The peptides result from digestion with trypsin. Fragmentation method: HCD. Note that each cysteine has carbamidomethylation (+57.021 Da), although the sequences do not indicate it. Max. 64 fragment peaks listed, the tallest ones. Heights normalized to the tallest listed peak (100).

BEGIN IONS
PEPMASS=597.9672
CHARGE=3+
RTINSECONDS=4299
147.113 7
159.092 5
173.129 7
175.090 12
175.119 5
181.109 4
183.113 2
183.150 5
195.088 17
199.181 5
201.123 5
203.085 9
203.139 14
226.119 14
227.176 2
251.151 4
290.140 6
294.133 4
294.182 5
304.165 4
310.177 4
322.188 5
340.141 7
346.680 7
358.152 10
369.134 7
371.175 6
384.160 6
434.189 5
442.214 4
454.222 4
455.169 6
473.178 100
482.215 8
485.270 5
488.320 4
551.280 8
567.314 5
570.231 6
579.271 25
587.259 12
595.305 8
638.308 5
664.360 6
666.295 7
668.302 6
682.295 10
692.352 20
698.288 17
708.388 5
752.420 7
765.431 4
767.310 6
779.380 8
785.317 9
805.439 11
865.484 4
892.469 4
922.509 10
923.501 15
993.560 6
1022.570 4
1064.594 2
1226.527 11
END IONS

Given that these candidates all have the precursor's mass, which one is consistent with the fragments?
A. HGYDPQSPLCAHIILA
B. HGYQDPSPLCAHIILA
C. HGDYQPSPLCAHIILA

A

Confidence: 99%
Fragment annotation:
203.139: y2
195.088: b2
358.152: b3
473.178: b4
570.231: b5
698.288: b6
785.317: b7
1226.527: b11
682.295: b12^2
340.141: b3-18
455.169: b4-18
767.310: b7-18
384.160: b7-18^2
322.188: internal AHI
369.134: internal CAH
371.175: internal PLC
442.214: internal PLCA
482.215: internal LCAH
579.271: internal PLCAH
692.352: internal PLCAHI